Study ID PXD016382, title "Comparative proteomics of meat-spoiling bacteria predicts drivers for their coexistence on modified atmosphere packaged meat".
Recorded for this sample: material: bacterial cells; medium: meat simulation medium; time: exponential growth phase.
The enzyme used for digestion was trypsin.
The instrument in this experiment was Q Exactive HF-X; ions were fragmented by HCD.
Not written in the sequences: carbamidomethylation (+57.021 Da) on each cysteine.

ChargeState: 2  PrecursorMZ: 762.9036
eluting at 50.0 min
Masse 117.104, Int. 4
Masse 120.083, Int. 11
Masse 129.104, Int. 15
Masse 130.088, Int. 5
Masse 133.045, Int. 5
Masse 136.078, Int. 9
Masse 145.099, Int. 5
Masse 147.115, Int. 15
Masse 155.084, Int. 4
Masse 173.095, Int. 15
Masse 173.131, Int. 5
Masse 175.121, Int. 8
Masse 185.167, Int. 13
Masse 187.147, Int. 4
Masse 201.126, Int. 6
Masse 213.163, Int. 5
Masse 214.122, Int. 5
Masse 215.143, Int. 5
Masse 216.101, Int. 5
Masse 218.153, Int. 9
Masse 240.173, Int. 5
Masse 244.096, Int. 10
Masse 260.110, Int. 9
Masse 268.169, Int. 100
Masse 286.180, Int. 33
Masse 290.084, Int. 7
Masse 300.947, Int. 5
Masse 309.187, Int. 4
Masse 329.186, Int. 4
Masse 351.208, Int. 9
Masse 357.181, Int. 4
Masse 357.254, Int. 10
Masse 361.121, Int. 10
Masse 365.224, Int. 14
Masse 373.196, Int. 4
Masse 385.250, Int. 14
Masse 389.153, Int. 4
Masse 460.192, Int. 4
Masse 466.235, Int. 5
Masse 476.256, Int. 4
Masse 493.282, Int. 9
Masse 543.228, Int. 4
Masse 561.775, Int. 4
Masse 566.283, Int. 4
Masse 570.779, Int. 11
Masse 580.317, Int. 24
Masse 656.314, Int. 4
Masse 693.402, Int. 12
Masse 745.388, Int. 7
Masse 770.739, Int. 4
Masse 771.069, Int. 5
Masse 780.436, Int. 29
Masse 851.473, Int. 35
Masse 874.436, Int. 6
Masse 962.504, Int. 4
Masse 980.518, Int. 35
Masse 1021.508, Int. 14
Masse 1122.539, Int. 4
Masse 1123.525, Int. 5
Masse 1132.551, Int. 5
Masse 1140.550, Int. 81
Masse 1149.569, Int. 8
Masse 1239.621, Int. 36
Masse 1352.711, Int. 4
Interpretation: ATIVCEASLSQFAK
How sure: confident, 99%
Alternative assignments: n/a
Formula: C66H109N17O22S | Monoisotopic mass: 1523.7654 Da | Explained intensity: 83% | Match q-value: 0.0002 | Protein: Ribonuclease 3 (rnc, A0AAW9KB63) | Protein positions: 80-93 | Order not shown by the fragments: A1-T2
Interpreted peaks: 120.083 [imm(F)], 129.104 [y1-H2O], 130.088 [y1-NH3], 133.045 [imm(C(cam))], 145.099 [a2], 147.115 [y1], 155.084 [b2-H2O], 173.095 [b2], 185.167 [IV-CO internal], 187.147 [TI-CO internal], 201.126 [y2-NH3], 213.163 [IV internal], 215.143 [TI internal], 216.101 [SQ internal], 218.153 [y2], 260.110 [VC internal], 268.169 [b3-H2O], 286.180 [b3], 290.084 [CE internal], 329.186 [LSQ internal], 357.254 [a4], 361.121 [CEA internal], 365.224 [y3], 373.196 [IVC internal], 385.250 [b4], 389.153 [VCE internal], 460.192 [VCEA internal], 476.256 [y4-NH3], 493.282 [y4], 561.775 [y10-H2O^2], 570.779 [y10^2], 580.317 [y5], 656.314 [b6-H2O], 693.402 [y6], 780.436 [y7], 851.473 [y8], 962.504 [y9-H2O], 980.518 [y9], 1122.539 [y10-H2O], 1123.525 [y10-NH3], 1140.550 [y10], 1239.621 [y11], 1352.711 [y12]